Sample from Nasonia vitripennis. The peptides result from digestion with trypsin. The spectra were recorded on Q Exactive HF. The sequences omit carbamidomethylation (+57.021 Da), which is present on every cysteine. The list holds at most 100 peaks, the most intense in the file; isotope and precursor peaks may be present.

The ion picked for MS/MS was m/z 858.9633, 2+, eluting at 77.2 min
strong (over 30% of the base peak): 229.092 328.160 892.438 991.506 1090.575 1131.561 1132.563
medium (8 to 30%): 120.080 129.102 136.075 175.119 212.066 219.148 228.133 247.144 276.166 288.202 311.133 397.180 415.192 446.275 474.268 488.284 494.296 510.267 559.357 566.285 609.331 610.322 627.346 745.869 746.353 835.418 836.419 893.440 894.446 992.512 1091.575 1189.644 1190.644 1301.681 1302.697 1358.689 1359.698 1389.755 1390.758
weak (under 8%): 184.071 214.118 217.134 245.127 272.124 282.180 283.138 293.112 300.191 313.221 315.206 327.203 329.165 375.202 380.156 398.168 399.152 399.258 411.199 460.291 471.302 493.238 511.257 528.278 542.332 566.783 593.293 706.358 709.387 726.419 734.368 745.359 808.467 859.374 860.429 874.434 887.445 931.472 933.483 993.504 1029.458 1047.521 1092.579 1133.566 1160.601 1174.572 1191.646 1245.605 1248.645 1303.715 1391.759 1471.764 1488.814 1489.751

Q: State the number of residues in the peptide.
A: Residue count: 16.

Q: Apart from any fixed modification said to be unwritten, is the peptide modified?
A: No, nothing to report.

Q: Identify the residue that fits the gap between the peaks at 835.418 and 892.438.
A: Peak-to-peak difference 57.020; matches glycine (G), residue mass 57.021.

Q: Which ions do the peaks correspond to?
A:
| m/z | ion |
|---|---|
| 494.30 | y_4 |
| 835.42 | y_7 +PED |
| 892.44 | y_8 +G |
| 991.51 | y_9 +V |
| 1090.58 | y_10 +V |
| 1189.64 | y_11 +V |
| 1389.76 | y_13 +SL |
| 229.09 | b_2 +NN |
| 328.16 | b_3 +V |
| 415.19 | b_4 +S |
| 528.28 | b_5 +L |
| 627.35 | b_6 +V |
| 726.42 | b_7 +V |
| 129.10 | y_1-H2O |
| 313.22 | y_3-H2O |
| 874.43 | y_8-H2O |
| 212.07 | b_2-NH3 |
| 311.13 | b_3-NH3 |
| 397.18 | b_4-H2O |
| 398.17 | b_4-NH3 |
| 510.27 | b_5-H2O |
| 610.32 | b_6-NH3 |
| 709.39 | b_7-NH3 |
| 214.12 | int. NV |
| 282.18 | int. VSL-H2O |
| 300.19 | int. VSL |
| 399.15 | int. GPED |
| 399.26 | int. VSLV |
| 136.08 | Imm-Y |
| 329.17 | b_3 isotope |
| 836.42 | y_7 isotope |
| 893.44 | y_8 isotope |
| 894.45 | y_8 2nd isotope |
| 992.51 | y_9 isotope |
| 1091.58 | y_10 isotope |
| 1092.58 | y_10 2nd isotope |
| 1190.64 | y_11 isotope |
| 1191.65 | y_11 2nd isotope |
| 1390.76 | y_13 isotope |
| 1391.76 | y_13 2nd isotope |

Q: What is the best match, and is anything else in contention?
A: NNVSLVVVGPEDYLAK [99%]
Apparently also in the isolation window: VFLGGLPSNVTETDLR/2 at m/z 859.46, with y_1 175.12, b_2 247.14, y_2 288.20, b_5 474.27, y_6 734.37, y_10 1131.56, y_13 1358.69, y_14 1471.76